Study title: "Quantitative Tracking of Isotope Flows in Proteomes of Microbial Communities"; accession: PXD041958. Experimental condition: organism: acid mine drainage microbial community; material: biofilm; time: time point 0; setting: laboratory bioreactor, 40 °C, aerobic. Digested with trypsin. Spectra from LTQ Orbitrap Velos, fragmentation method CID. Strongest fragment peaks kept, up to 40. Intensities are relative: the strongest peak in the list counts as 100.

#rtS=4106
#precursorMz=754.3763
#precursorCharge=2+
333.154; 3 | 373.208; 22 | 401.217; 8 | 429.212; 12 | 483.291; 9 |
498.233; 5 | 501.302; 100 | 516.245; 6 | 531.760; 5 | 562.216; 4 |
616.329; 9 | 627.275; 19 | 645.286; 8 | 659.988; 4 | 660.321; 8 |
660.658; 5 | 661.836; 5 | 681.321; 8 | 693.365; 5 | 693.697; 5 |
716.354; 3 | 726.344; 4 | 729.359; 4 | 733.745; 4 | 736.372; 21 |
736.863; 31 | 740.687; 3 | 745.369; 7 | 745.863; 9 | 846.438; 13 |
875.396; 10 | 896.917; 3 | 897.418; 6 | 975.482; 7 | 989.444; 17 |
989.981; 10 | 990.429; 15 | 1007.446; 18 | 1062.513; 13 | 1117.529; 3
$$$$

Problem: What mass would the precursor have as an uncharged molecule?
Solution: Neutral mass = 2 × (m/z − 1.00728) = 1506.738 Da.

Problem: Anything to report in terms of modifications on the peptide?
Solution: None to report.

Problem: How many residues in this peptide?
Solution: Length: 13 residues.

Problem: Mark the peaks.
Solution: [(333.154, "b3"), (373.208, "y3"), (429.212, "b4-17"), (483.291, "y4-18"), (501.302, "y4"), (516.245, "b5-17"), (531.760, "y9(2+)"), (616.329, "y5"), (645.286, "b6-17"), (661.836, "y11(2+)"), (681.321, "b12(2+)"), (729.359, "y6-18"), (745.369, "parent-18(2+)"), (745.863, "parent-17(2+)"), (846.438, "y7"), (875.396, "b8-17"), (975.482, "y8"), (989.444, "b9-18"), (990.429, "b9-17"), (1007.446, "b9"), (1062.513, "y9"), (1117.529, "b10-18")]

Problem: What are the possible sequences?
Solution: QGFLSEVMDKPEK, 99%

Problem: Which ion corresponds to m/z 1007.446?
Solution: Assignment for m/z 1007.446: b9, i.e. the first 9 residues (QGFLSEVMD), charge 1+.

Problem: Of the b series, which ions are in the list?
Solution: b3, b9 and b12.

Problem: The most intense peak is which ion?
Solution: Identity of m/z 501.302: y4 - the last 4 residues (KPEK), charge 1+.